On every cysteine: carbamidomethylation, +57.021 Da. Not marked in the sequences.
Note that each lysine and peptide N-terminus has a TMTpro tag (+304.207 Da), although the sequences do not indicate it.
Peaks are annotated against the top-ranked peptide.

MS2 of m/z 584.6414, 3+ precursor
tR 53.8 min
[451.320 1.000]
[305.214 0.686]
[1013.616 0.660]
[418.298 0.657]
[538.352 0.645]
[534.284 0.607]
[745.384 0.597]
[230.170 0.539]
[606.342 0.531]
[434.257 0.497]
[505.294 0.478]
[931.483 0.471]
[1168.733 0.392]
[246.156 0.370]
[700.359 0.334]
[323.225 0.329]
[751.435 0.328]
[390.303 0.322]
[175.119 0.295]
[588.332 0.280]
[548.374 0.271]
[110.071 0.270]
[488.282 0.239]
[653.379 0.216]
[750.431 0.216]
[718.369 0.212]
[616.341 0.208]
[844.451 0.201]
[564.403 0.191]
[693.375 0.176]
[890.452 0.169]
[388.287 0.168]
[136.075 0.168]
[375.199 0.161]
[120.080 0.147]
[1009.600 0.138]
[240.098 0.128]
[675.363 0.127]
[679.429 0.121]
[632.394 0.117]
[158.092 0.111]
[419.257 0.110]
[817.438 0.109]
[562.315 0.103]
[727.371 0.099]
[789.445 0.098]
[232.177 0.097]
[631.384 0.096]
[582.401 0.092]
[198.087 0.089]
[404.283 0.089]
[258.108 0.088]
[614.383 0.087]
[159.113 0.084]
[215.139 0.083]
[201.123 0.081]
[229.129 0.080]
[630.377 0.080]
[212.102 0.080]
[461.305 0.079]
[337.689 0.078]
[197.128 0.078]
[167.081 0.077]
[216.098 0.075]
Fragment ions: 158.092 y1-NH3 | 175.119 y1 | 229.129 y2-NH3 | 246.156 y2 | 305.214 cleaved tag | 375.199 y3 | 434.257 b1 | 488.282 y4 | 505.294 b2 | 588.332 b3-H2O | 606.342 b3 | 616.341 y5 | 675.363 b4-H2O | 693.375 b4 | 727.371 y6-H2O | 745.384 y6 | 844.451 y7 | 890.452 b6-H2O | 931.483 y8
Peptide call: EATSQSVEQLEAR - 99%
Modifications: only the fixed ones; Calculated monoisotopic mass: 1750.9022 Da; Matched intensity: 37%; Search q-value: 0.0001; From protein: Homer protein homolog 3 (Homer3, Q99JP6); Organism: Mus musculus; Observed mass: 1750.902 Da; Order not fixed by the main ion series: none

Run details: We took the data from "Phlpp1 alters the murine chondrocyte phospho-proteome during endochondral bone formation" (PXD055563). The sample analysed here came from Mus musculus. Recorded for this sample: material: chondrocytes; extract: total protein (unenriched); fraction: 08. The peptides come from proteins digested with trypsin. Tandem mass spectra were obtained on Orbitrap Fusion Lumos.